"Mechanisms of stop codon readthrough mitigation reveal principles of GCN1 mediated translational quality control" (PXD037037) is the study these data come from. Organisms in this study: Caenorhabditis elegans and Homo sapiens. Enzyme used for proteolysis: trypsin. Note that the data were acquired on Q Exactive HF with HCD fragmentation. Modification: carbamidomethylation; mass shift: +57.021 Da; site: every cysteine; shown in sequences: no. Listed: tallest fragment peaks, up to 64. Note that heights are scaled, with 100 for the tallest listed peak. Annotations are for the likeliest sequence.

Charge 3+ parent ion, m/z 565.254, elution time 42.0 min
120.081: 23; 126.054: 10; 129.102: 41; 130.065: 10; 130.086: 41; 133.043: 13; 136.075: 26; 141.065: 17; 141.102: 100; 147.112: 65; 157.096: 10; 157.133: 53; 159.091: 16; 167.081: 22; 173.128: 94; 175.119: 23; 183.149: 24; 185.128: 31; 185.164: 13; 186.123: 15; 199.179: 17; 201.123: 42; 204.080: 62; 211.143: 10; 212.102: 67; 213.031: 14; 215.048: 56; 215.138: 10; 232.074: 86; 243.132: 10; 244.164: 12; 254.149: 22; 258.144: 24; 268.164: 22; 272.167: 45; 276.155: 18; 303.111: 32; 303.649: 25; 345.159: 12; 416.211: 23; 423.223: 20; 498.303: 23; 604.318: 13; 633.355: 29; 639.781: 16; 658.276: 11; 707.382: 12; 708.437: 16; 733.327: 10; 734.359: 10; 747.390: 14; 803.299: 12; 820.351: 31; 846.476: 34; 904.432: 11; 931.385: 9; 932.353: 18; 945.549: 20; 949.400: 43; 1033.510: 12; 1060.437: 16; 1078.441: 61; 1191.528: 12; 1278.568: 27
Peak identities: 129.102 y1-H2O; 130.086 y1-NH3; 133.043 imm C(cam); 147.112 y1; 204.080 a2; 232.074 b2; 303.111 b3; 345.159 CAL internal; 416.211 y4; 733.327 y6; 820.351 y7; 931.385 y8-H2O; 949.400 y8; 1060.437 y9-H2O; 1078.441 y9; 1191.528 y10
Candidate peptides:
  ACALSIEESCR(cit)PGDK, 0.60